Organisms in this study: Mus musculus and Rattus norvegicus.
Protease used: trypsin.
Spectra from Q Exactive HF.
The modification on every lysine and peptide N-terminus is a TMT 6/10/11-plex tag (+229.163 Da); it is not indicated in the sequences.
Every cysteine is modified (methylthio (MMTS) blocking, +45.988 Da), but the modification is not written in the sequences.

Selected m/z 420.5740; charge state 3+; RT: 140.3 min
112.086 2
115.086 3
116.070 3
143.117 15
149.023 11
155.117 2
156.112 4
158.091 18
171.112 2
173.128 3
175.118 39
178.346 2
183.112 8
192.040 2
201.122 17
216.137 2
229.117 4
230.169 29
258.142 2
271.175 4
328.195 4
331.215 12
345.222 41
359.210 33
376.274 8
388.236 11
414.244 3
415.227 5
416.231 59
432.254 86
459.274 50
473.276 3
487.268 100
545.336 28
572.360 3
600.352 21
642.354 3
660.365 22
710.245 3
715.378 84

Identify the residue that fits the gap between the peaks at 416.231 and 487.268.
That is a gap of 71.037, so it matches alanine (A) (residue mass 71.037).

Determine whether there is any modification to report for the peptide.
No reportable modification.

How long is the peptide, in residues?
It contains 10 residues.

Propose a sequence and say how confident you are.
EGALDLSGLR
ID confidence: confident, 99%

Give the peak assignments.
175.118 -> y1 +R | 345.222 -> y3 +GL | 432.254 -> y4 +S | 545.336 -> y5 +L | 660.365 -> y6 +D | 359.210 -> b1 +E | 416.231 -> b2 +G | 487.268 -> b3 +A | 600.352 -> b4 +L | 715.378 -> b5 +D | 158.091 -> y1-NH3 | 271.175 -> y2-NH3 | 328.195 -> y3-NH3 | 414.244 -> y4-H2O | 415.227 -> y4-NH3 | 642.354 -> y6-H2O | 331.215 -> a1 | 388.236 -> a2 | 459.274 -> a3 | 572.360 -> a4 | 143.117 -> int GL-CO | 171.112 -> int GL | 173.128 -> int LS-CO | 183.112 -> int LS-H2O | 201.122 -> int LS | 229.117 -> int LD | 258.142 -> int LSG | 112.086 -> immonium R-NH3 | 230.169 -> cleaved tag

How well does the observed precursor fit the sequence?
The computed m/z is 420.5767; the error is therefore -6.5 ppm.

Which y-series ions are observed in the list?
y1, y3, y4, y5 and y6.

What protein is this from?
Phosphoenolpyruvate carboxykinase [GTP], mitochondrial (Pck2, F1LQJ7, Rattus norvegicus), residues 606 to 615 (not unique: other genes encoding it, 1).